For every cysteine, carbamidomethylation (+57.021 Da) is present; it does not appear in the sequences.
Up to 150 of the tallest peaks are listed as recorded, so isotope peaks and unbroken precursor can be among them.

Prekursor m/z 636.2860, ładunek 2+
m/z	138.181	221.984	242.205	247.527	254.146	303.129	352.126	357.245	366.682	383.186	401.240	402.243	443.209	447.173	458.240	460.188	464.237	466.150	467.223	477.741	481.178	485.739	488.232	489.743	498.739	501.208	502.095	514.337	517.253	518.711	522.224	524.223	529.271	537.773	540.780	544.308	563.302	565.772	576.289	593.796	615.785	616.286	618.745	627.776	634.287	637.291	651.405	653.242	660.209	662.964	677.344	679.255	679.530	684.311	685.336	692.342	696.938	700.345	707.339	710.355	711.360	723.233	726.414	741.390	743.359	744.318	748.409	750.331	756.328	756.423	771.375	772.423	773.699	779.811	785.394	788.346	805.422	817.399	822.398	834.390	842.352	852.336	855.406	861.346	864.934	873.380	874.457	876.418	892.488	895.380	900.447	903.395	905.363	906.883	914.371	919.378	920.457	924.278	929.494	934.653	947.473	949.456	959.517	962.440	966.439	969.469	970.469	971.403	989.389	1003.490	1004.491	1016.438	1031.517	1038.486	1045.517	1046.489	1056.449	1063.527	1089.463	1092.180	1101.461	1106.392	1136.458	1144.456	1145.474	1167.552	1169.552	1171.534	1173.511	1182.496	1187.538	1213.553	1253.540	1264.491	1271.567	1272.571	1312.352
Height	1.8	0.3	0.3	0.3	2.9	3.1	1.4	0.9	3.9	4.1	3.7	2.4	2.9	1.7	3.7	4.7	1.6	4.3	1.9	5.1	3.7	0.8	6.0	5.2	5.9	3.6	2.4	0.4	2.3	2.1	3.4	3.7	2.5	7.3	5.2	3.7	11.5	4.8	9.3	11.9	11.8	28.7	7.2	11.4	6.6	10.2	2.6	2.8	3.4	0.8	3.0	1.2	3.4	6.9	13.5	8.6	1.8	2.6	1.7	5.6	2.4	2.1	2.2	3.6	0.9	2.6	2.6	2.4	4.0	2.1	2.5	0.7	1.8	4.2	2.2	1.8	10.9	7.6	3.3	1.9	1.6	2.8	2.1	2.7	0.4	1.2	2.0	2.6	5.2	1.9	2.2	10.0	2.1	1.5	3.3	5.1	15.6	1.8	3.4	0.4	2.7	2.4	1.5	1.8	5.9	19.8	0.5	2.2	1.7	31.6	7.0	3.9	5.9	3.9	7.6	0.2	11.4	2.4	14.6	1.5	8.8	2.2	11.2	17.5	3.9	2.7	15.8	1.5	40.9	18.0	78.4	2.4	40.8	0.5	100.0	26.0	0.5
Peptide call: VAT(ph)DLEVSETK, 90%
Monoisotopic mass: 1270.5694 Da | Precursor mass error: -9.4 ppm | Matched intensity: 28% | Bonds covered: 7 of 10 | Species: Periconia digitata | Measured neutral mass: 1270.557 Da
Fragment assignments:
464.237	y4
563.302	y5
692.342	y6
805.422	y7
920.457	y8
1101.461	y9
352.126	b3
895.380	b8
1003.490	y9-H3PO4
537.773	y10-H3PO4++
254.146	b3-H3PO4
710.355	b7-H3PO4
627.776	precursor-NH3++
1271.567	precursor
711.360	b7-H3PO4 M+1
1004.491	y9-H3PO4 M+1
1272.571	precursor M+1

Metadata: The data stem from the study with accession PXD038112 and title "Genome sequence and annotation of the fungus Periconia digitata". The sample was obtained from Periconia digitata. Sample conditions: strain: Y3 (CNCM I-4278); material: mycelium. enzyme=trypsin. Data acquired on timsTOF Pro.